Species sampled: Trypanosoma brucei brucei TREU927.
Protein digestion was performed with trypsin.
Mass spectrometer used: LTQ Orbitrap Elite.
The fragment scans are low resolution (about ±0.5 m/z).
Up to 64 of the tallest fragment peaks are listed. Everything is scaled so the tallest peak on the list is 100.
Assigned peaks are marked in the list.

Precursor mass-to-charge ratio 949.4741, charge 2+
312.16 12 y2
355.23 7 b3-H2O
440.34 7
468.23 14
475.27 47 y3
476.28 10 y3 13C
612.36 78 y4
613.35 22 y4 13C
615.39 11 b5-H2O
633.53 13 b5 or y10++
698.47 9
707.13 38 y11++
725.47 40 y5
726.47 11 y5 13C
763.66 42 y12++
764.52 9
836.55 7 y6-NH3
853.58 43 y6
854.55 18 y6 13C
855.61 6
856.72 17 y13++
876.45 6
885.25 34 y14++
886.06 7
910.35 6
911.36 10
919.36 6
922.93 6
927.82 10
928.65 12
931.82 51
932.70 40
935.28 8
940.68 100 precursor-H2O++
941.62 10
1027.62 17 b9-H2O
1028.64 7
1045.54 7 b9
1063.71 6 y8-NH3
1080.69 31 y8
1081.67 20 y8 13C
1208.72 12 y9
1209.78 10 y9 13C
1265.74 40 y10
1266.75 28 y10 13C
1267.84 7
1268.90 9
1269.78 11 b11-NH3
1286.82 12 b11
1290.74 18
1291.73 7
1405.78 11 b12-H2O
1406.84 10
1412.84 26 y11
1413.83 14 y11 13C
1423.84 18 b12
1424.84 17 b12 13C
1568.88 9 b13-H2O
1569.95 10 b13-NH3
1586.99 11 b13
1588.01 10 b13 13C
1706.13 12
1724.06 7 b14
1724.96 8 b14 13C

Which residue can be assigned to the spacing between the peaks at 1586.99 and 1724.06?
The two peaks differ by 137.07; this matches histidine (H), residue mass 137.06.

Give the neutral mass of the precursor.
(m/z − 1.00728) × 2 = 1896.934 Da.

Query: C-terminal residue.
Arginine (R).

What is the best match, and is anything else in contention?
EGWLFGQQVQLHYHR [secure, 99%]

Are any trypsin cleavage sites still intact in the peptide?
None present.